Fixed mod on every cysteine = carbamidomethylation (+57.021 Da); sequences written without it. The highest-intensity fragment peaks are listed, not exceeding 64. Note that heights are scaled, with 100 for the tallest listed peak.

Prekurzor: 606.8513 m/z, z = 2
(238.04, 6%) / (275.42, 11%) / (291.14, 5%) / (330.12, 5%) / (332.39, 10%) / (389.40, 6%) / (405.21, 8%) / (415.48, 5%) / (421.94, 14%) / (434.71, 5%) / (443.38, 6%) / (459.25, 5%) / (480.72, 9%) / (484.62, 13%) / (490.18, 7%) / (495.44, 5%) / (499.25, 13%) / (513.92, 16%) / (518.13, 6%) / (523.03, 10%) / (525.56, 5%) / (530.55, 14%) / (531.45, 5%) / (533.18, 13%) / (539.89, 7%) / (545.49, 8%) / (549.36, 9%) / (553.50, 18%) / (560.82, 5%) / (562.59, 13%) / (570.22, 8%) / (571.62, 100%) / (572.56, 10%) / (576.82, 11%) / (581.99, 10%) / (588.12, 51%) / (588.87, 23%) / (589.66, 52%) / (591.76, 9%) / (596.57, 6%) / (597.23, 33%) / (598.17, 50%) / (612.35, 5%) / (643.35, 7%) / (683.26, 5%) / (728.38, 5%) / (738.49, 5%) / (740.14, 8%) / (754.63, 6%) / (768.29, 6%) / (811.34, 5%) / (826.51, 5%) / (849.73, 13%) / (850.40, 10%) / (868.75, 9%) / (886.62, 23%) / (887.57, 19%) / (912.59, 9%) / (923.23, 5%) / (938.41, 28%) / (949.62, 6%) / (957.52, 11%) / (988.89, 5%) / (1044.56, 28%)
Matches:
* APSAENIALAKK, probability 99%
Mods: none; Elemental formula: C53H93N15O17; Monoisotopic mass: 1211.6874 Da; Explained intensity: 38%; Bond coverage: 8 of 11; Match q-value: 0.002; Neutral mass: 1211.688 Da; Order not shown by the fragments: E5-N6, L9-A10
Peaks accounted for:
(238.04, 6%) b3-18 / (275.42, 11%) y2 / (291.14, 5%) unassigned / (330.12, 5%) unassigned / (332.39, 10%) unassigned / (389.40, 6%) unassigned / (405.21, 8%) unassigned / (415.48, 5%) unassigned / (421.94, 14%) unassigned / (434.71, 5%) unassigned / (443.38, 6%) unassigned / (459.25, 5%) y4 / (480.72, 9%) unassigned / (484.62, 13%) unassigned / (490.18, 7%) unassigned / (495.44, 5%) unassigned / (499.25, 13%) unassigned / (513.92, 16%) unassigned / (518.13, 6%) unassigned / (523.03, 10%) y10^2+ / (525.56, 5%) unassigned / (530.55, 14%) y5 / (531.45, 5%) y5 M+1 / (533.18, 13%) unassigned / (539.89, 7%) unassigned / (545.49, 8%) unassigned / (549.36, 9%) unassigned / (553.50, 18%) unassigned / (560.82, 5%) unassigned / (562.59, 13%) unassigned / (570.22, 8%) b6 / (571.62, 100%) y11^2+ / (572.56, 10%) unassigned / (576.82, 11%) unassigned / (581.99, 10%) unassigned / (588.12, 51%) unassigned / (588.87, 23%) unassigned / (589.66, 52%) unassigned / (591.76, 9%) unassigned / (596.57, 6%) unassigned / (597.23, 33%) unassigned / (598.17, 50%) p-18^2+ / (612.35, 5%) unassigned / (643.35, 7%) y6 / (683.26, 5%) b7 / (728.38, 5%) unassigned / (738.49, 5%) unassigned / (740.14, 8%) unassigned / (754.63, 6%) unassigned / (768.29, 6%) unassigned / (811.34, 5%) unassigned / (826.51, 5%) unassigned / (849.73, 13%) unassigned / (850.40, 10%) b9-17 / (868.75, 9%) unassigned / (886.62, 23%) y8 / (887.57, 19%) unassigned / (912.59, 9%) unassigned / (923.23, 5%) unassigned / (938.41, 28%) b10 / (949.62, 6%) unassigned / (957.52, 11%) y9 / (988.89, 5%) unassigned / (1044.56, 28%) y10

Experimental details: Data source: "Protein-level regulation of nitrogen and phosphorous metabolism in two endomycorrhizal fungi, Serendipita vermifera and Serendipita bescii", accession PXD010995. Material from Serendipita vermifera MAFF 305830 was analysed. Fungal material lysed in SDS buffer, proteins TCA-precipitated, denatured, reduced and trypsin-digested; peptides analysed by two-dimensional LC-MS/MS on an LTQ Orbitrap. Sample details: method: 2D LC-MS/MS, LTQ Orbitrap. Digestion of the proteins employed trypsin. Fragment tolerance: 0.5 m/z.